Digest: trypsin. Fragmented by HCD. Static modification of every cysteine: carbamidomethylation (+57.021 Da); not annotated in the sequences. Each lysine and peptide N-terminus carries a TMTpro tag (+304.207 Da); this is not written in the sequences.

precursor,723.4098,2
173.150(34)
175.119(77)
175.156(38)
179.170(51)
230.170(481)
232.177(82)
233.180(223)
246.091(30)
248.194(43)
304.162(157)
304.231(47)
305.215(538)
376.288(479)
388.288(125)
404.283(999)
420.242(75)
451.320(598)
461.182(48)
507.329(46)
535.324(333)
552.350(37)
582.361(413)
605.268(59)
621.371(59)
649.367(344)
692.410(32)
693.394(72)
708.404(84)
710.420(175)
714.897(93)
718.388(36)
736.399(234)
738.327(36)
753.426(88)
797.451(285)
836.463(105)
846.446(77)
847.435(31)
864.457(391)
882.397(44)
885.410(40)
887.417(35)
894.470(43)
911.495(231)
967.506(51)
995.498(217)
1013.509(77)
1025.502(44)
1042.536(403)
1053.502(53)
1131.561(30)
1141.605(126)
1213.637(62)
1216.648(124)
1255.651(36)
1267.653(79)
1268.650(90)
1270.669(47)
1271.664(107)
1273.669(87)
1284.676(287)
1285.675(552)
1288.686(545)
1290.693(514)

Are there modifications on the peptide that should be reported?
No reportable modification.

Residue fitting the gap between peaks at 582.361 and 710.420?
Gap 128.059: glutamine (Q), residue mass 128.059.

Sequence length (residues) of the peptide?
It contains 7 residues.

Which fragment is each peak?
246.091 MN internal; 305.215 intact tag; 376.288 a1; 404.283 b1; 451.320 y1; 461.182 MNSQ internal; 507.329 a2; 535.324 b2; 582.361 y2; 621.371 a3; 649.367 b3; 692.410 y3-H2O; 693.394 y3-NH3; 708.404 a4; 710.420 y3; 714.897 parent-NH3^2; 718.388 b4-H2O; 736.399 b4; 797.451 y4; 836.463 a5; 846.446 b5-H2O; 847.435 b5-NH3; 864.457 b5; 894.470 y5-NH3; 911.495 y5; 967.506 a6; 995.498 b6; 1025.502 y6-NH3; 1042.536 y6

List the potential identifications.
VMNSQMK [very high]